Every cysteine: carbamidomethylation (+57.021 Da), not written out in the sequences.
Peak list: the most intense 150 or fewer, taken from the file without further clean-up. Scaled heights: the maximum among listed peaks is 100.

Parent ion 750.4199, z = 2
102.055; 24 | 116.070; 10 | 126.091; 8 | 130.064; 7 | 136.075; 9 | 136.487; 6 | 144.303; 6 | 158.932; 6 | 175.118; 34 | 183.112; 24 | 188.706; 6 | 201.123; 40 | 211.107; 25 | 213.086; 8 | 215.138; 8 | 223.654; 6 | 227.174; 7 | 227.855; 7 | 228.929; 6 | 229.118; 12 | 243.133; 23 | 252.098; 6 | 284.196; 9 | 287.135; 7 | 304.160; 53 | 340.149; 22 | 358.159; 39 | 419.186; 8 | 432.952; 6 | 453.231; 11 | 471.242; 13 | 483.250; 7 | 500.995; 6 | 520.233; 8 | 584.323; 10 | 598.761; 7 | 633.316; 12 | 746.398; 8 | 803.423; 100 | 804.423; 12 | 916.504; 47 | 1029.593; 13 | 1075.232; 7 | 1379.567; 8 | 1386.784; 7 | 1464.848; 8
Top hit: EVELLLGLLTDER
Confidence: 0.99
Modifications: none; Molecular formula: C66H114N16O23; Error: +0.6 ppm; Share of listed intensity explained: 76%; Cleavages seen: 11 of 12; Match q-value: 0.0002; Species: Brugia malayi; Measured neutral mass: 1498.825 Da
Marked peaks: y7+ at 803.423; y2+ at 304.160; y8+ at 916.504; a2+ at 201.123; b3+ at 358.159; y1+ at 175.118; b2-H2O+ at 211.107; a1+ at 102.055; EL internal at 243.133; b3-H2O+ at 340.149; b4+ at 471.242; y9+ at 1029.593; b2+ at 229.118; y5+ at 633.316; y7+ iso1 at 804.423; b4-H2O+ at 453.231; b5+ at 584.323; LLG internal at 284.196; LT internal at 215.138; y4+ at 520.233; y6+ at 746.398; y3+ at 419.186; LL internal at 227.174; y2-NH3+ at 287.135

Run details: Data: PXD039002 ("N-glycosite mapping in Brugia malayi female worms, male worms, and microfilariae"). Organism(s): Brugia malayi. Conditions of this sample: material: whole worms; time: adult female; treatment: PNGase F deglycosylation in 18O water; extract: total tryptic peptides (no enrichment). The protease here was trypsin. Setup: Q Exactive, HCD.